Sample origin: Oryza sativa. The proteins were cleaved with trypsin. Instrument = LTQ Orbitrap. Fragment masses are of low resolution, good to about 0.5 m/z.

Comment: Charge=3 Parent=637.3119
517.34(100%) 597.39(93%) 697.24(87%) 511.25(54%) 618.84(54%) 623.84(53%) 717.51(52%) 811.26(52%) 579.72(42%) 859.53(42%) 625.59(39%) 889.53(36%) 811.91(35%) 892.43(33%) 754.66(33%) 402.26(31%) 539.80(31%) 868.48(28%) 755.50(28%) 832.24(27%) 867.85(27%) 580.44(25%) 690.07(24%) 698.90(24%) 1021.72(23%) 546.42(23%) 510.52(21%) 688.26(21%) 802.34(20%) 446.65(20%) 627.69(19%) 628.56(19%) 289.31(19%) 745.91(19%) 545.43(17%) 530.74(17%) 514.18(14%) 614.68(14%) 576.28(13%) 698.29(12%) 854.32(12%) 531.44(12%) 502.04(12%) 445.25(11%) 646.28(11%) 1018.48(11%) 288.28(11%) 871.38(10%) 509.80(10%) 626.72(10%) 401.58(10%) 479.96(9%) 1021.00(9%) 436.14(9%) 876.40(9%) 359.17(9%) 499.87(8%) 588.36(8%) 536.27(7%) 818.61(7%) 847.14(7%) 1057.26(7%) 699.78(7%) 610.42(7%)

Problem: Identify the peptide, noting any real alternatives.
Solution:
* TGELIAHVAEGDAEDINR - near certain

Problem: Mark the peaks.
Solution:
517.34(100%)[y4] 597.39(93%)[b12++] 697.24(87%)[b14++] 511.25(54%)[b10++] 618.84(54%)[n/a] 623.84(53%)[n/a] 717.51(52%)[y6] 811.26(52%)[n/a] 579.72(42%)[n/a] 859.53(42%)[b17-H2O++] 625.59(39%)[n/a] 889.53(36%)[y8] 811.91(35%)[n/a] 892.43(33%)[b9] 754.66(33%)[n/a] 402.26(31%)[y3] 539.80(31%)[b11++] 868.48(28%)[b17++] 755.50(28%)[n/a] 832.24(27%)[y7] 867.85(27%)[n/a] 580.44(25%)[n/a] 690.07(24%)[n/a] 698.90(24%)[y13++] 1021.72(23%)[b10] 546.42(23%)[n/a] 510.52(21%)[n/a] 688.26(21%)[n/a] 802.34(20%)[n/a] 446.65(20%)[n/a] 627.69(19%)[n/a] 628.56(19%)[n/a] 289.31(19%)[y2] 745.91(19%)[n/a] 545.43(17%)[y10++] 530.74(17%)[n/a] 514.18(14%)[b5] 614.68(14%)[n/a] 576.28(13%)[n/a] 698.29(12%)[n/a] 854.32(12%)[n/a] 531.44(12%)[n/a] 502.04(12%)[n/a] 445.25(11%)[y8++] 646.28(11%)[y5] 1018.48(11%)[y9] 288.28(11%)[b3] 871.38(10%)[y8-H2O] 509.80(10%)[y9++] 626.72(10%)[n/a] 401.58(10%)[n/a] 479.96(9%)[n/a] 1021.00(9%)[n/a] 436.14(9%)[n/a] 876.40(9%)[y16++] 359.17(9%)[n/a] 499.87(8%)[n/a] 588.36(8%)[b12-H2O++] 536.27(7%)[n/a] 818.61(7%)[n/a] 847.14(7%)[n/a] 1057.26(7%)[n/a] 699.78(7%)[n/a] 610.42(7%)[n/a]